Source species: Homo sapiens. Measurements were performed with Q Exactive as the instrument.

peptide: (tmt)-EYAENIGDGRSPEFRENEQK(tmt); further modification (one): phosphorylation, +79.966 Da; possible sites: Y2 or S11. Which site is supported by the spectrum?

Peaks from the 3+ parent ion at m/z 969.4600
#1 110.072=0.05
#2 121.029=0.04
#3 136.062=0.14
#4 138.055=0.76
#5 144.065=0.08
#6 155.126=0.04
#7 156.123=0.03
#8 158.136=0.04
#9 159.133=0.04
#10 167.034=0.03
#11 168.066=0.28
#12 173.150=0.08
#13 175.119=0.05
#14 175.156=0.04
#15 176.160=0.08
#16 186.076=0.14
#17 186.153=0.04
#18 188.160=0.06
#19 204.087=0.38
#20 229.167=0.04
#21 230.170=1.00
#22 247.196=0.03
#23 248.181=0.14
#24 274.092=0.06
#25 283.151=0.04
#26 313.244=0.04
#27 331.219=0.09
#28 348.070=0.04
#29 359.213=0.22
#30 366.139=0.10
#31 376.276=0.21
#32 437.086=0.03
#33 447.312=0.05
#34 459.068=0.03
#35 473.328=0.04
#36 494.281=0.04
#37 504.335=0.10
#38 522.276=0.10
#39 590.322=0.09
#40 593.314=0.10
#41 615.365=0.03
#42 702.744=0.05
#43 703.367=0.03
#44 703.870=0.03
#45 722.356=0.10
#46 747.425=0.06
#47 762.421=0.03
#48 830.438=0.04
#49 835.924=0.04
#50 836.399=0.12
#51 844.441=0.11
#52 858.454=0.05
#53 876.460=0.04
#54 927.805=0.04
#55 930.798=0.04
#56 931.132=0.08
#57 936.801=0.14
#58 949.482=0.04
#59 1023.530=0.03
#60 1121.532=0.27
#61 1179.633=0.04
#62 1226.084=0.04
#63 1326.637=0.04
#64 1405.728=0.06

Localization to S11 is in line with b2 at 522.276, b5 at 836.399 and b8 at 1121.532; localization to Y2 is not. The site of modification is S11; the peptide is (tmt)-EYAENIGDGRS(ph)PEFRENEQK(tmt).

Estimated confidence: very strong
Assigned peaks:
230.170,tag ion
331.219,a1
359.213,b1
376.276,y1
494.281,a2
504.335,y2
522.276,b2
590.322,y7++
593.314,b3
615.365,y3-H2O
703.367,y9++
703.870,y9++ iso1
722.356,b4
747.425,y4
836.399,b5
844.441,y12-H3PO4++
858.454,y5-H2O
876.460,y5
936.801,parent-H3PO4+++
949.482,b6
1121.532,b8
1179.633,y7
1405.728,y9